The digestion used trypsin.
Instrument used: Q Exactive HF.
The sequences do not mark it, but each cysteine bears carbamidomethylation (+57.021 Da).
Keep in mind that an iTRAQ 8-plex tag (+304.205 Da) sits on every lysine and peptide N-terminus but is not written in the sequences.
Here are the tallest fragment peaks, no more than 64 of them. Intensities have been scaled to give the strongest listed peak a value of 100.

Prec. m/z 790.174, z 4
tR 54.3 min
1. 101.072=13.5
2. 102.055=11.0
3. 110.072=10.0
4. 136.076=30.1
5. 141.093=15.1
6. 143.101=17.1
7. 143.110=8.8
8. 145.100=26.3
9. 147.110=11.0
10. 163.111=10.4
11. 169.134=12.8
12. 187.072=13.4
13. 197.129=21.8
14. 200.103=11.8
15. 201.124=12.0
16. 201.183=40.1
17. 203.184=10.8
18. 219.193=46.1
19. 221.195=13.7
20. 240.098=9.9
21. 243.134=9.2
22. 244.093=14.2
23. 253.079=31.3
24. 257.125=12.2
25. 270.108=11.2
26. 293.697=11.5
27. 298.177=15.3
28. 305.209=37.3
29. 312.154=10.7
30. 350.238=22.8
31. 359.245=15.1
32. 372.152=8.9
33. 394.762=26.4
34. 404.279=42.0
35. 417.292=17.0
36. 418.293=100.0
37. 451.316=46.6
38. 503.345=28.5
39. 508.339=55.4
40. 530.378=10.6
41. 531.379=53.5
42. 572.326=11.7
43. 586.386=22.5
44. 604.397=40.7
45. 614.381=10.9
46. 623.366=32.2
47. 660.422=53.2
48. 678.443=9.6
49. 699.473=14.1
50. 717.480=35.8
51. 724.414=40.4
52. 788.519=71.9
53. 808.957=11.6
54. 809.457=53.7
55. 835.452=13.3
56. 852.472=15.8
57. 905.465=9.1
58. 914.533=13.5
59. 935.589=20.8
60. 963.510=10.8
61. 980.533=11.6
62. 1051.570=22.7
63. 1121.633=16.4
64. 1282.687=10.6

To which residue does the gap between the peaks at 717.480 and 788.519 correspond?
The distance between the peaks is 71.039, which fits the residue mass of alanine (A), 71.037.

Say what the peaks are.
101.07 = Imm-Q, 102.06 = Imm-E, 372.15 = int DQQ, 404.28 = b1, 451.32 = y1, 503.35 = b2, 508.34 = y2, 586.39 = b3-18, 604.40 = b3, 623.37 = y3, 699.47 = b4-18, 717.48 = b4, 724.41 = y4, 788.52 = b5, 835.45 = y5-17, 852.47 = y5, 935.59 = b6, 963.51 = y6-17, 980.53 = y6, 1051.57 = y7

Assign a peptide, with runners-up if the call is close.
  VVTIAFGETADQQLESIAQQTDGK | 99%

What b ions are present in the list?
b1, b2, b3, b4, b5 and b6.

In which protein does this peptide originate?
VWFA domain-containing protein (C7M84_015310, A0A423SR26), residues 433 to 456.

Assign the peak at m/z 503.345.
Identity of m/z 503.345: b2 - the first 2 residues (VV), charge 1+.